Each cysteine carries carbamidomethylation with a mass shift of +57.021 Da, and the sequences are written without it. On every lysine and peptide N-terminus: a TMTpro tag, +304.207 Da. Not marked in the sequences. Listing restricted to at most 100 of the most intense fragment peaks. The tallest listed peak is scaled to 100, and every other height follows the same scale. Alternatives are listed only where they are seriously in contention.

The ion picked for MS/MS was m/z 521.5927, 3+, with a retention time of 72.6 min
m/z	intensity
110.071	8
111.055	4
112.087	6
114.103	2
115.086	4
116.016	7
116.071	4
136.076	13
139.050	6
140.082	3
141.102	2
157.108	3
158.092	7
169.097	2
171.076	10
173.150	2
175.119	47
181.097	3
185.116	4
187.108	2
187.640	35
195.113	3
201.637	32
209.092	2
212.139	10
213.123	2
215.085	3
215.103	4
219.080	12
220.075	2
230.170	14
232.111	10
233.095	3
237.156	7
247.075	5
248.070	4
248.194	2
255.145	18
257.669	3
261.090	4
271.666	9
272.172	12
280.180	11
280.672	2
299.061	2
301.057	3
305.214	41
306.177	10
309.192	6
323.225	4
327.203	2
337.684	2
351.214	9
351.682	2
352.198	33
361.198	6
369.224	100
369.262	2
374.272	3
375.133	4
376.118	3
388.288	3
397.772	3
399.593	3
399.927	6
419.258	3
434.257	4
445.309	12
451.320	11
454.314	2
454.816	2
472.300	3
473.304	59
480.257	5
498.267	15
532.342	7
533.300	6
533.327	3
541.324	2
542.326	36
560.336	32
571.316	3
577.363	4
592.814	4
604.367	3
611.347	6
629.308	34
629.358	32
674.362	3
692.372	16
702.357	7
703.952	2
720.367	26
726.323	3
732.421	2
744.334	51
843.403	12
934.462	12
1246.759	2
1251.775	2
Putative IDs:
#1 PASCVDMEPPR: confident
Chemical formula: C59[13C]7H108N16[15N]2O21S2; Share of listed intensity explained: 64%; Species: Homo sapiens; Neutral mass: 1561.756 Da
Fragment annotation: 112.087 = imm. R-NH3, 157.108 = y1-H2O, 158.092 = y1-NH3, 175.119 = y1, 185.116 = y3^2, 187.108 = internal-VD-CO, 195.113 = internal-PP, 215.103 = internal-VD, 219.080 = internal-DM-CO, 220.075 = internal-SC-CO, 233.095 = internal-ME-CO, 247.075 = internal-DM, 248.070 = internal-SC, 255.145 = y2-NH3, 261.090 = internal-ME, 272.172 = y2, 305.214 = cleaved tag, 351.214 = y3-H2O, 352.198 = y3-NH3, 369.224 = y3, 374.272 = a1, 375.133 = internal-CVD, 376.118 = internal-DME, 445.309 = a2, 473.304 = b2, 480.257 = y4-H2O, 498.267 = y4, 532.342 = a3, 542.326 = b3-H2O, 560.336 = b3, 629.308 = y5, 692.372 = a4, 702.357 = b4-H2O, 720.367 = b4, 726.323 = y6-H2O, 744.334 = y6, 843.403 = y7, 934.462 = b6

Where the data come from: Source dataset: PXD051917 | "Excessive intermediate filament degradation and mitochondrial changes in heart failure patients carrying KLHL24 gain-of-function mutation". The specimen is from Homo sapiens. Peptides were generated by digestion with trypsin. Instrument: Orbitrap Exploris 480; fragmentation: HCD.